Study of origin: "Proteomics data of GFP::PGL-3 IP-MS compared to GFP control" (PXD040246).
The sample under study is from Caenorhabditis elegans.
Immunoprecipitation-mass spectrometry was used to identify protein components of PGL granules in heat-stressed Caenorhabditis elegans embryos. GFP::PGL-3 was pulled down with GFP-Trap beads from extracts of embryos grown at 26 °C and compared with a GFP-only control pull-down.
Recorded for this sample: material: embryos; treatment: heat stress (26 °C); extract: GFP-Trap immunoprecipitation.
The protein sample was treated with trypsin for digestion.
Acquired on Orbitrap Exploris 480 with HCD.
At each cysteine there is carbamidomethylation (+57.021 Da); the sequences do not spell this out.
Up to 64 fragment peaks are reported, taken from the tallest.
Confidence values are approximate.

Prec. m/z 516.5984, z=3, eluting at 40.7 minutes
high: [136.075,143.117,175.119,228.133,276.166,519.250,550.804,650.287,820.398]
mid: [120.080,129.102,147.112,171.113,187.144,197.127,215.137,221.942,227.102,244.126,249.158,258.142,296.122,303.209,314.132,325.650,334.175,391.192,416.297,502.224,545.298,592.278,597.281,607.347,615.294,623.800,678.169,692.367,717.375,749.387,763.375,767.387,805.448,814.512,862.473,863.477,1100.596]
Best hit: LTSPESLGLMQDTR, probability 99%
Chemical formula: C64H110N18O24S | Calculated mass: 1546.7661 Da | Precursor error: +4.7 ppm | Matched intensity: 58% | Bond coverage: 10 of 13 | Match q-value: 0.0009 | Taxon: Caenorhabditis elegans | Measured neutral mass: 1546.773 Da
Marked peaks: 143.117 -> internal LG-CO, 171.113 -> internal LG, 175.119 -> y1, 187.144 -> a2, 197.127 -> b2-H2O, 215.137 -> b2, 227.102 -> internal PE, 258.142 -> internal SLG, 276.166 -> y2, 296.122 -> internal SPE-H2O, 314.132 -> internal SPE, 325.650 -> y5++, 391.192 -> y3, 502.224 -> y4-NH3, 519.250 -> y4, 597.281 -> b6-H2O, 615.294 -> b6, 623.800 -> y11++, 650.287 -> y5, 763.375 -> y6, 767.387 -> b8-H2O, 820.398 -> y7